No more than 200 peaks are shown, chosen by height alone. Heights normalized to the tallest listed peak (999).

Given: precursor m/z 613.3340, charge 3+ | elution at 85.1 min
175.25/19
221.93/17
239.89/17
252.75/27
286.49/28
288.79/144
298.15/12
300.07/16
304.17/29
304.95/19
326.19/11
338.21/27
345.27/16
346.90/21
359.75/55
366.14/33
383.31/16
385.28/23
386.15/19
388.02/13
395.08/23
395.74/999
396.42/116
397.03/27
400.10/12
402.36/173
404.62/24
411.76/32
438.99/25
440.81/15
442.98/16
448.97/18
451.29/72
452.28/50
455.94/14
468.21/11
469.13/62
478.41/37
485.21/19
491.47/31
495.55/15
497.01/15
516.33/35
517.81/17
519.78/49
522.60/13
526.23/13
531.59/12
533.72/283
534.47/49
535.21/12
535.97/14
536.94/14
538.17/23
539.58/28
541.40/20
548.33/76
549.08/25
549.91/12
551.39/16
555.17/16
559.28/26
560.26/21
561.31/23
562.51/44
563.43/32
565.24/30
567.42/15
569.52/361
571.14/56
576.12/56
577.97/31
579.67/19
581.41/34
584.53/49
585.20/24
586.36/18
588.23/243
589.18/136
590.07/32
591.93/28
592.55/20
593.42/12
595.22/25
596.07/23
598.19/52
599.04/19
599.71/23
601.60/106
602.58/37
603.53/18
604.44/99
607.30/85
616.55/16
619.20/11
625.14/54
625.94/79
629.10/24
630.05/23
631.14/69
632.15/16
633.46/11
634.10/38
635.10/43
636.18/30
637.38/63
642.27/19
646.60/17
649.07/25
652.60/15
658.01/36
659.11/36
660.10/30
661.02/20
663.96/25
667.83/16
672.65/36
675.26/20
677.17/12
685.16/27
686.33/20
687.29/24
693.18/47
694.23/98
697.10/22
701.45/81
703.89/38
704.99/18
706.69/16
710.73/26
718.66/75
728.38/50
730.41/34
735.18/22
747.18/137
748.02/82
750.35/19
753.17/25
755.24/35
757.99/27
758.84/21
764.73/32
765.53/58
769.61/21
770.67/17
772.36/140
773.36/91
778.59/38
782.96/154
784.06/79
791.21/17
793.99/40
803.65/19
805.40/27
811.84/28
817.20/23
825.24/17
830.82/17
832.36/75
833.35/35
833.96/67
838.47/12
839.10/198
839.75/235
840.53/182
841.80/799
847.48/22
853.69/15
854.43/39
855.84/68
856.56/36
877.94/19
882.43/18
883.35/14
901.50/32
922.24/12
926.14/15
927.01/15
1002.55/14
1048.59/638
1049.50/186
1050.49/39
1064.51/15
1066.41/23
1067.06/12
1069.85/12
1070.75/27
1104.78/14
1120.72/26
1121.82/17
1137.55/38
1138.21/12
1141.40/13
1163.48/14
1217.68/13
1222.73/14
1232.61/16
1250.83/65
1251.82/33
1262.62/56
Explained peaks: 402.36 [y4]; 588.23 [y5 +W]; 701.45 [y6 +I]; 901.50 [y8 +EA]; 1048.59 [y9 +F]; 1262.62 [y11 +VD]; 288.79 [b2++ +[+304.2071]-RD]; 395.74 [b4++ +VD]; 533.72 [b6++ +FE]; 1137.55 [b7 +A]; 569.52 [b7++]; 1250.83 [b8 +I]; 747.18 [b10++ +WG]; 782.96 [b11++ +A]; 772.36 [y7 or b4-H2O]; 1049.50 [y9 13C]; 1251.82 [b8 13C]
Assignment: [+304.2071]-RDVDFEAIWGAVR (very high, 99%)
Modifications: a TMTpro tag on the N-terminus; Elemental formula: C77[13C]7H129N21[15N]2O23; Calculated monoisotopic mass: 1836.9807 Da; Intensity explained: 35%; Bonds covered: 9 of 12; Protein match: Uricase (Uox, P25688); Protein positions: 202-214; Protein's organism: Mus musculus; Observed mass: 1836.980 Da; Order not shown by the fragments: R1-D2, V3-D4, V12-R13

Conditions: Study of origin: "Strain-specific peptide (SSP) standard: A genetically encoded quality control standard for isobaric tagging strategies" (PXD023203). The biological source of the sample is Mus musculus. Sample details: material: liver; mixed channels: liver from 8 mouse strains (129S1/SvImJ, A/J, C57BL/6J, CAST/EiJ, NOD/ShiLtJ, NZO/HlLtJ, PWK/PhJ, WSB/EiJ). Protein cleavage by trypsin. Peptides were fragmented with CID and the spectra were recorded on Orbitrap Eclipse. Low-resolution MS/MS; allow 0.5 m/z on fragment masses.